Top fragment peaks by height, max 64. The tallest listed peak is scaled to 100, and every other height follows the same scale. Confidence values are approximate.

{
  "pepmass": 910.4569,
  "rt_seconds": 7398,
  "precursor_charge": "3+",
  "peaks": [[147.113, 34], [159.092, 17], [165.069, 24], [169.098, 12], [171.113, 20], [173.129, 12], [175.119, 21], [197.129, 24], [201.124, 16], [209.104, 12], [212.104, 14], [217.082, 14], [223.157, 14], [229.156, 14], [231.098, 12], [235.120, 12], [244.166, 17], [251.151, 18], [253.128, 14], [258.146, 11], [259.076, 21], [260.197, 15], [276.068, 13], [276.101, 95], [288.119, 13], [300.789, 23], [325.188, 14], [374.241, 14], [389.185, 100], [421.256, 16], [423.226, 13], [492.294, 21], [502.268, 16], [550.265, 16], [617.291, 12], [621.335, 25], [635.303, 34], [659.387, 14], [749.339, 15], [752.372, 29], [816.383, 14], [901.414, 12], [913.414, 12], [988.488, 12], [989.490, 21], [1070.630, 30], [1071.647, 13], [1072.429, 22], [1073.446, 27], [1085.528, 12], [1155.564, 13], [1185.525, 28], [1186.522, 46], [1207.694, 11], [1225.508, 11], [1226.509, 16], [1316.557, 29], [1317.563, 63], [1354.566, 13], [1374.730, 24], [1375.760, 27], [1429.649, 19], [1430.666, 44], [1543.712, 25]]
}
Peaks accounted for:
y1 +K	147.113
y2 +L	260.197
y3 +N	374.241
y5 +WV	659.387
y9	1070.630
y10 +H	1207.694
y12 +PA	1375.760
y17²⁺	989.490
b2 +GI	171.113
b4 +LH	421.256
b5 +A	492.294
b6 +E	621.335
b7 +M	752.372
b12	1354.566
immonium W	159.092
Sequences that fit:
1. GILHAEMPC[Carbamidomethyl]SEEPAHGLQLWVNLK (0.99)
Molecular formula: C121H189N33O35S2
Theoretical neutral mass: 2728.3465 Da
Share of listed intensity explained: 22%
Bond coverage: 12 of 23
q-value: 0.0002
Residues the ladder does not order: G1-I2, L3-H4, P8-E12, P13-A14, G16-L19, W20-V21
Likely also present: M[Oxidation]QLIMLC[Carbamidomethyl]YNPDFEK/2 at m/z 909.42, with b2 276.101, b3 389.185, y3 423.226, b4 502.268, y5 635.303, y9 1185.525, y10 1316.557, y11 1429.649

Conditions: The sample is from Rattus norvegicus. Cleavage enzyme: trypsin. Data were collected with HCD fragmentation on Q Exactive.